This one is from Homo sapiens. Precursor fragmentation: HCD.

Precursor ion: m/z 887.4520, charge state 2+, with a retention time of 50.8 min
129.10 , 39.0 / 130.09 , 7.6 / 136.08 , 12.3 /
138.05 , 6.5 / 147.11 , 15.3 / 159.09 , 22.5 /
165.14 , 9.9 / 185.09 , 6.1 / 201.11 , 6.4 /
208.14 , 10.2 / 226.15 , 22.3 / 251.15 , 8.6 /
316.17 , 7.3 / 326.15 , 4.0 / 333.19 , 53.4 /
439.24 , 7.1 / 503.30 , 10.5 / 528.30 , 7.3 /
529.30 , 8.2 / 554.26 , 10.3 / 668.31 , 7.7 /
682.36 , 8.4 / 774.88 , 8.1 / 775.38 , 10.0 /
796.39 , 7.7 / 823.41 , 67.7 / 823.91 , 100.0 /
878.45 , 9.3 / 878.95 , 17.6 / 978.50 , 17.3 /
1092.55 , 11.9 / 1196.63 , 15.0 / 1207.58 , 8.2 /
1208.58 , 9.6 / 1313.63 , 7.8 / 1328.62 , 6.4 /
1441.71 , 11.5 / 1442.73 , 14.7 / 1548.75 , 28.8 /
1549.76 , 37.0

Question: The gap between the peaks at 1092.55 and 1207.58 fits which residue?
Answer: The interval measures 115.03 and matches aspartate (D), residue mass 115.03.

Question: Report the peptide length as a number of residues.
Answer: Residues: 15.

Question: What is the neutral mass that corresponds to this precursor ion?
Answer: Evaluating 2 × (m/z − 1.00728) gives 1772.889 Da.

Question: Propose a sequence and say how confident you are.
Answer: KPPMIDNPSYQGIWK
Conf.: high, 99%

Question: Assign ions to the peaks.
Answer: 129.10 y1-H2O; 130.09 y1-NH3; 136.08 immonium Y; 147.11 y1; 159.09 immonium W; 185.09 internal-PS; 208.14 b2-H2O; 226.15 b2; 316.17 y2-NH3; 326.15 internal-PPM; 333.19 y2; 439.24 internal-PPMI; 503.30 y4; 554.26 internal-PPMID; 668.31 internal-PPMIDN; 682.36 b6; 774.88 y13(2+); 775.38 y13(2+) 13C; 796.39 b7; 823.41 y14(2+); 823.91 y14(2+) 13C; 878.45 precursor-H2O(2+); 878.95 precursor-H2O(2+) 13C; 978.50 y8; 1092.55 y9; 1207.58 y10; 1208.58 y10 13C; 1328.62 b12; 1441.71 b13; 1548.75 y13; 1549.76 y13 13C

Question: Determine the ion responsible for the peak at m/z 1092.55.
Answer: m/z 1092.55 corresponds to y9, i.e. the last 9 residues (NPSYQGIWK), charge 1+.

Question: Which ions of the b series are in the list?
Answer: b2, b6, b7, b12 and b13.